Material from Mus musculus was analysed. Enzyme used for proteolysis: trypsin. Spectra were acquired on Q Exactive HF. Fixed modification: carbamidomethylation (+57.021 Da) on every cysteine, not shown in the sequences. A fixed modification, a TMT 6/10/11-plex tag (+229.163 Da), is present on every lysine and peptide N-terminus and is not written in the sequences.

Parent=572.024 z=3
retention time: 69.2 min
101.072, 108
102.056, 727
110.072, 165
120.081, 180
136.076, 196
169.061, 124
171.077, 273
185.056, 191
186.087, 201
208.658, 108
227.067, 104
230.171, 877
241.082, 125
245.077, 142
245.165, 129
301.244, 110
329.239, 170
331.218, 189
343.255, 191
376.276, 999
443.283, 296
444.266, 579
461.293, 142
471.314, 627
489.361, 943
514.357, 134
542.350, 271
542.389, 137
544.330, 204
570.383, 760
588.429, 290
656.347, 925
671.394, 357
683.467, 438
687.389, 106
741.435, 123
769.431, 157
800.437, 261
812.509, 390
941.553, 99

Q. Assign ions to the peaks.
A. 376.28: y(1) +K, 489.36: y(2) +L, 588.43: y(3) +V, 343.26: b(1) +L, 471.31: b(2) +Q, 570.38: b(3) +V, 683.47: b(4) +L, 812.51: b(5) +E, 941.55: b(6) +E, 542.39: a(3), 101.07: immonium Q, 102.06: immonium E, 230.17: intact tag

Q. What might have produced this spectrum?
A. LQVLEEGQVLK (99%)

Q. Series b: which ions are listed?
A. b1, b2, b3, b4, b5 and b6.

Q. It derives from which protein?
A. Hemicentin-2 (Hmcn2, A2AJ76), residues 2926 to 2936.

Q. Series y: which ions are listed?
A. y1, y2 and y3.

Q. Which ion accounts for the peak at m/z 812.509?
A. The signal at m/z 812.509 corresponds to b(5), namely the first 5 residues (LQVLE), charge 1+.